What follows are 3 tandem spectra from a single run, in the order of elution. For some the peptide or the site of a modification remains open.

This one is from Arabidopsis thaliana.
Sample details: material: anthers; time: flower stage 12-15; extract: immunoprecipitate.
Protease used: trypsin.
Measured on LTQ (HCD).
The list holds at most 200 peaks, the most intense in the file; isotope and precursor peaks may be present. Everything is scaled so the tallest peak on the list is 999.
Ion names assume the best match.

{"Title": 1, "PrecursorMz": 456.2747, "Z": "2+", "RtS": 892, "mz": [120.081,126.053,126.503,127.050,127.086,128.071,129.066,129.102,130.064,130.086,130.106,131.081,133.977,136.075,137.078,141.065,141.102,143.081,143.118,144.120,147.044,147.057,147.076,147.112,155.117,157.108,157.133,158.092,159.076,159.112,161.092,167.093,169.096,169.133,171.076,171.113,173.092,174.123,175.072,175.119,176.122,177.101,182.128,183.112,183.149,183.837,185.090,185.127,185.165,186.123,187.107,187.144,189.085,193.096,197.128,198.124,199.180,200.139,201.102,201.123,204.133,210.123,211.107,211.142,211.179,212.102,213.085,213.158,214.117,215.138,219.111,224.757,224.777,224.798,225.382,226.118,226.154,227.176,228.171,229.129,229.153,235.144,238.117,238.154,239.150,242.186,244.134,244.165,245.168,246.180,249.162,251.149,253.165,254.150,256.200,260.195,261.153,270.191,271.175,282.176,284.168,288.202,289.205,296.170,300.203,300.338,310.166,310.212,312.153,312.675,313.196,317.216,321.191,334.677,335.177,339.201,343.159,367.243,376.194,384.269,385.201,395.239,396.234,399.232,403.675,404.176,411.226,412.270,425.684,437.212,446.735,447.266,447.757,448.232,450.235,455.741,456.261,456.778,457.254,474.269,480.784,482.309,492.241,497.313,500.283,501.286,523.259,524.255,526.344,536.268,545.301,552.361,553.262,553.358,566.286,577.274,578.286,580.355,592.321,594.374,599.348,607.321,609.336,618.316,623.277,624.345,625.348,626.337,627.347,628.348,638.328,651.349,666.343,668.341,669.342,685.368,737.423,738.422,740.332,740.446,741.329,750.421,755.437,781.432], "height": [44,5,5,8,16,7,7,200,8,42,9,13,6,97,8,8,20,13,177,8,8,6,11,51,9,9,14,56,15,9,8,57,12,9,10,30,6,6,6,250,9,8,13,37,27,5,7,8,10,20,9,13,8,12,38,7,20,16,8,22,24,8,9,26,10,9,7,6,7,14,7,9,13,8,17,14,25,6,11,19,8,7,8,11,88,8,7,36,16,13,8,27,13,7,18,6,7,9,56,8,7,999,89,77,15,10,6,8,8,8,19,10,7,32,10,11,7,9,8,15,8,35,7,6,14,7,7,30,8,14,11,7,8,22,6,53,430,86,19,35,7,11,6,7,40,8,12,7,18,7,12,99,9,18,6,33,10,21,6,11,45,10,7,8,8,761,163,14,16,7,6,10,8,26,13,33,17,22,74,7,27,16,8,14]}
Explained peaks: none made
Assignment: no reliable match

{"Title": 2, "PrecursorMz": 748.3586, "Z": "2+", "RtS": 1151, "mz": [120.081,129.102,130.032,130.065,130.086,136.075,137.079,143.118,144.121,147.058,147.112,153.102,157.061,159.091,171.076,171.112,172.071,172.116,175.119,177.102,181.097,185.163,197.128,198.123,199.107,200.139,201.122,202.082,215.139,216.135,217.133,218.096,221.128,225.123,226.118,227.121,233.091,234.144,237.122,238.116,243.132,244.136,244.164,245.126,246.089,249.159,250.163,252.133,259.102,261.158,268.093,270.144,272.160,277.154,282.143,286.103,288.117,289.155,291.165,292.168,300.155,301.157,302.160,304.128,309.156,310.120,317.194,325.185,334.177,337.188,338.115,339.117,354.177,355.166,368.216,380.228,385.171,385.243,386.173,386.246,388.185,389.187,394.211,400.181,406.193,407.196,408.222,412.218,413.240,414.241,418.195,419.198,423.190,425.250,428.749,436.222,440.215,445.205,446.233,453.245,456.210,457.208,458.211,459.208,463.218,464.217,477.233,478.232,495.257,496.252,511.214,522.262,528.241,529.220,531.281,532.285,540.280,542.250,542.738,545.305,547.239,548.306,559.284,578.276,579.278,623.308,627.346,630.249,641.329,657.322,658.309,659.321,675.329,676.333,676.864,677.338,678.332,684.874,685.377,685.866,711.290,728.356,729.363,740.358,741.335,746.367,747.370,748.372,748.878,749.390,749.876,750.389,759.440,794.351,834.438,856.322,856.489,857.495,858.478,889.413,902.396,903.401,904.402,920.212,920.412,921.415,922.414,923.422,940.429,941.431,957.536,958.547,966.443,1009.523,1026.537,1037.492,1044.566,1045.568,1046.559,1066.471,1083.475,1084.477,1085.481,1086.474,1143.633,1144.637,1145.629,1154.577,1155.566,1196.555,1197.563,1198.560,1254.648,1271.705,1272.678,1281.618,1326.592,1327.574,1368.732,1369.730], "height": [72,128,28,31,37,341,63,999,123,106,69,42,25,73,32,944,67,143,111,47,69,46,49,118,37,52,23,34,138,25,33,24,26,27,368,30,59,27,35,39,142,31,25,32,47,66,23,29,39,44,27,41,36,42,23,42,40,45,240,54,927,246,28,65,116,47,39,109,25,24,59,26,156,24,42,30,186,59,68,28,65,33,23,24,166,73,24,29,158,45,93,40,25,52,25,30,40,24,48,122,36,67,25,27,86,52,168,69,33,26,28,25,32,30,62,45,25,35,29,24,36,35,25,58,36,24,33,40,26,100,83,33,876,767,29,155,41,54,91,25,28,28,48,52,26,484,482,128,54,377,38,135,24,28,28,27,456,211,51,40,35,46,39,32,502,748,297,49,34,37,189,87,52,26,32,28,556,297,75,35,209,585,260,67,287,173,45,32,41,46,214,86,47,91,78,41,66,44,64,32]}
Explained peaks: y1 +K at 147.112; y2 +S at 234.144; y3 +G at 291.165; y4 +D at 406.193; y5 +A at 477.233; y6 +T at 578.276; y7 +P at 675.329; y8 +A at 746.367; y9 +C[Propionamide] at 920.412; y10 +Y at 1083.475; y11 +L at 1196.555; b2 +GI at 171.112; b3 +E at 300.155; b4 +L at 413.240; y1-H2O at 129.102; y1-NH3 at 130.086; y2-H2O at 216.135; y4-H2O at 388.185; y7-H2O at 657.322; y7-NH3 at 658.309; y8-H2O at 728.356; y9-H2O at 902.396; b2-H2O at 153.102; b3-H2O at 282.143; a2 at 143.118; a3 at 272.160; a4 at 385.243; internal PT-H2O at 181.097; internal PT at 199.107; internal IE-CO at 215.139; internal C[Propionamide]A-CO at 218.096; internal IE-H2O at 225.123; internal IE at 243.132; internal C[Propionamide]A at 246.089; internal LY-CO at 249.159; internal APT-H2O at 252.133; internal APT at 270.144; internal LY at 277.154; internal TAD at 288.117; internal YC[Propionamide]-CO at 310.120; internal YC[Propionamide] at 338.115; internal PTAD at 385.171; imm(Y) at 136.075; imm(Y) 13C at 137.079; a2 13C at 144.121; b2 13C at 172.116; internal IE 13C at 244.136; internal LY-CO 13C at 250.163; y3 13C at 292.168; b3 13C at 301.157; b3 13C2 at 302.160; internal YC[Propionamide] 13C at 339.117; internal PTAD 13C at 386.173; a4 13C at 386.246; y4-H2O 13C at 389.187; y4 13C at 407.196; b4 13C at 414.241; y5 13C at 478.232; y6 13C at 579.278; y7 13C at 676.333; y7 13C2 at 677.338
Assignment: GIELYC[Propionamide]APTADGSK
Probability: 0.90
Alternative assignments: none close

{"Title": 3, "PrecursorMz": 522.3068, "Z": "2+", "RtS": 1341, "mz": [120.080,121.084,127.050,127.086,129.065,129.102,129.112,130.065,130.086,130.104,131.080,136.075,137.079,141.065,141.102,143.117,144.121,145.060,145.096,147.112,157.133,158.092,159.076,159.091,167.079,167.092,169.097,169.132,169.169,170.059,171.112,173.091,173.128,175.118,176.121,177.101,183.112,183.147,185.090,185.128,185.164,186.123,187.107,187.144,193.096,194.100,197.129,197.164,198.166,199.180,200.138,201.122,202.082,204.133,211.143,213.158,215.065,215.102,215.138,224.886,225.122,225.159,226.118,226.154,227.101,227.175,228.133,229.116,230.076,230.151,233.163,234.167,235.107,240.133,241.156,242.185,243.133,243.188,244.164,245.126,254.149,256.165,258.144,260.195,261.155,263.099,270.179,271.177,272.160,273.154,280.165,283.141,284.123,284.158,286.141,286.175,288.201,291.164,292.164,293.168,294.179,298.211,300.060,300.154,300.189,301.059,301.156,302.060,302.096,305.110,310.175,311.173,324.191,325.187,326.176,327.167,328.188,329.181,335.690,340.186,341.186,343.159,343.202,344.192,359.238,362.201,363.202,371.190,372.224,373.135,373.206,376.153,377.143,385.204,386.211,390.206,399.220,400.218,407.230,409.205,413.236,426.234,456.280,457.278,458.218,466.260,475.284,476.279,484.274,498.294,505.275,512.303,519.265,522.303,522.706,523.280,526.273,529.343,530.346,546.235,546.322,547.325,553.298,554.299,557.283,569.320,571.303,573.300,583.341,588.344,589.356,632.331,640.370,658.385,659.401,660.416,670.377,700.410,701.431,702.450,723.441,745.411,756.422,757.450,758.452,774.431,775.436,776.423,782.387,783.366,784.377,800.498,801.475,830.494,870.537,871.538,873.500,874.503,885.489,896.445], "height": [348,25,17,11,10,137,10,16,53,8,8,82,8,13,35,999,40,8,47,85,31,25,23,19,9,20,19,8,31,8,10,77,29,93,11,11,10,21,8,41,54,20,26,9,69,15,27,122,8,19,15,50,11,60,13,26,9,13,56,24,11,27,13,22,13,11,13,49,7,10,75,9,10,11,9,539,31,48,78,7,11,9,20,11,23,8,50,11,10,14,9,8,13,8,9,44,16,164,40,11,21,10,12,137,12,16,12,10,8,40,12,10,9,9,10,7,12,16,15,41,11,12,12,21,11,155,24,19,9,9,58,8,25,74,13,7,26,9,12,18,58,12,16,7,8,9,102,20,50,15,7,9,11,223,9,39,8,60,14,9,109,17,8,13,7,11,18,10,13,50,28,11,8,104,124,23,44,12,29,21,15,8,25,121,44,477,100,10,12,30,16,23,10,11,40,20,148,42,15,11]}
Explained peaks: y1 +K at 147.112; y2 +G at 204.133; y3 +S at 291.164; y4 +A at 362.201; y5 +L at 475.284; y6 +A at 546.322; y7 +L at 659.401; y8 +D at 774.431; y9 +V at 873.500; b1 +[Carbamidomethyl]-L at 171.112; b2 +V at 270.179; b3 +D at 385.204; b4 +L at 498.294; b5 +A at 569.320; y1-H2O at 129.102; y1-NH3 at 130.086; y2-H2O at 186.123; y2-NH3 at 187.107; y3-H2O at 273.154; y4-H2O at 344.192; y8-H2O at 756.422; a1 at 143.117; a2 at 242.185; parent++ at 522.303; internal SG-H2O at 127.050; internal AS-CO at 131.080; internal AS-H2O at 141.065; internal SG at 145.060; internal LA-CO at 157.133; internal AS at 159.076; internal LA at 185.128; internal DL-CO at 201.122; internal VD at 215.102; internal DL at 229.116; internal LAS-H2O at 254.149; internal ALA at 256.165; internal LAS at 272.160; internal LAL at 298.211; internal DLA at 300.154; internal LASG at 329.181; internal VDLA at 399.220; internal DLAL at 413.236; a1 13C at 144.121; a2 13C at 243.188; internal DLA 13C at 301.156; y4 13C at 363.202; y6 13C at 547.325; y8 13C at 775.436; y9 13C at 874.503
Assignment: [Carbamidomethyl]-LVDLALASGK
Probability: 0.80
Alternative assignments: something unlisted (confidence 0.20)